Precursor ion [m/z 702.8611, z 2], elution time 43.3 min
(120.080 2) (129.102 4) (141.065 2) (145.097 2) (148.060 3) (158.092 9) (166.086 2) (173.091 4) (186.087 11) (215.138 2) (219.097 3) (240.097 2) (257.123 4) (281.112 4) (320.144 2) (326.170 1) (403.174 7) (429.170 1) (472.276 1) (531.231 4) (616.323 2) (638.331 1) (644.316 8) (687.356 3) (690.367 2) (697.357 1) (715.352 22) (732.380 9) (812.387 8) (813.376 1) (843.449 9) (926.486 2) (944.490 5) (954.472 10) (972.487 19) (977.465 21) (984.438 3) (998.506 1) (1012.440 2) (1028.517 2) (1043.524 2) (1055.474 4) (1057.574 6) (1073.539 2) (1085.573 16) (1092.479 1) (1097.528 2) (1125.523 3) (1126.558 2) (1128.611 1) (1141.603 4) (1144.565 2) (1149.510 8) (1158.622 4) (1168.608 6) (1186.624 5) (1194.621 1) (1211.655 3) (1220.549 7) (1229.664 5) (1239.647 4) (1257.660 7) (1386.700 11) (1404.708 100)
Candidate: RMDQLAKELTAE
Assignment confidence: 99%
Alternatives: none close
Modified residues: none | Monoisotopic mass: 1403.7079 Da | Share of listed intensity explained: 62% | Backbone bonds with an ion: 9 of 11 | Protein: Chromogranin-A (Chga, P26339) | Organism: Mus musculus | Observed mass: 1403.708 Da | Order not shown by the fragments: R1-D3
Annotation: y1 148.060, y2 219.097, y3 320.144, b3 403.174, int KELT 472.276, b4 531.231, a5 616.323, b5 644.316, a6 687.356, y6 690.367, b6 715.352, b7 843.449, a8 944.490, b8-H2O 954.472, b8 972.487, a9 1057.574, b9 1085.573, a10 1158.622, b10-H2O 1168.608, b10 1186.624, a11 1229.664, b11-H2O 1239.647, b11 1257.660, precursor 1404.708
Further peaks fit a co-eluting peptide: NAAGDPNRESLDF [z=2] - y1 166.086, b2 186.087, b3 257.123, y2 281.112, b5 429.170, y8 977.465, b10 1012.440, y9 1092.479, b11 1125.523, y10 1149.510, y11 1220.549

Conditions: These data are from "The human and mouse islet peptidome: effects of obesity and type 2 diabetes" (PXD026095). Organisms in this study: Homo sapiens and Mus musculus. The spectra come from peptides that were not subjected to protease digestion. Recorded on Q Exactive.